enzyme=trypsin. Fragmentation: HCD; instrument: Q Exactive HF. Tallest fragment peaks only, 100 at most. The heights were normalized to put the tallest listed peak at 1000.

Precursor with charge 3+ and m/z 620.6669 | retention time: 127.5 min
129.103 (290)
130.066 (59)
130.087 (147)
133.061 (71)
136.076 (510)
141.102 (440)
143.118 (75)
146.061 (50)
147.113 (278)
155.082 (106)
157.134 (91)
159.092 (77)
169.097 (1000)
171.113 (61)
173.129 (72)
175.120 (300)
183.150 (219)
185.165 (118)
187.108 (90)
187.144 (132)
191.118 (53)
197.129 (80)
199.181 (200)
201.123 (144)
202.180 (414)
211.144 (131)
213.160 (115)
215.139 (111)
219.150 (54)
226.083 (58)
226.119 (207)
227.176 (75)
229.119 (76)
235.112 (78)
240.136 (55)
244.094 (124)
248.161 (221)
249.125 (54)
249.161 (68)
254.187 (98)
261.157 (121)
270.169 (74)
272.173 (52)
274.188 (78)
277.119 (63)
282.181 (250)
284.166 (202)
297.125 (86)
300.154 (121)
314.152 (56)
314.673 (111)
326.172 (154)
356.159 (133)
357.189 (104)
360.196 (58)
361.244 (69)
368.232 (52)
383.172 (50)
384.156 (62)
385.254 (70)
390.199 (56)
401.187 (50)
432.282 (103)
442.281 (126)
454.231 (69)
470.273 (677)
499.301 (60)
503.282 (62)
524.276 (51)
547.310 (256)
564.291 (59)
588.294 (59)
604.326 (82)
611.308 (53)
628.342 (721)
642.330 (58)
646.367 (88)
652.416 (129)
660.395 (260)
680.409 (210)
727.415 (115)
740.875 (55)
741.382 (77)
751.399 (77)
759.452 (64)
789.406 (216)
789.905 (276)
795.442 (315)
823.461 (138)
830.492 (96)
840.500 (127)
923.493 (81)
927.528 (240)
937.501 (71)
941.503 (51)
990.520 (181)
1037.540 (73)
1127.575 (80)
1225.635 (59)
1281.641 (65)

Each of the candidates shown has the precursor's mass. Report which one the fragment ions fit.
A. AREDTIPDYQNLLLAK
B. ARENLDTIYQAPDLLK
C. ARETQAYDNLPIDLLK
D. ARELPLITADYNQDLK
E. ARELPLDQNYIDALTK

E, that is, ARELPLDQNYIDALTK.

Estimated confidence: 0.99
Annotated peaks:
147.113: y1
248.161: y2
361.244: y3
432.282: y4
547.310: y5
660.395: y6
823.461: y7
937.501: y8
357.189: b3
470.273: b4
284.166: b5 2+
680.409: b6
795.442: b7
923.493: b8
1037.540: b9
129.103: y1-H2O
130.087: y1-NH3
524.276: y9-H2O 2+
442.281: a4
652.416: a6
300.154: int IDA
326.172: int PLD
454.231: int PLDQ
136.076: imm(Y)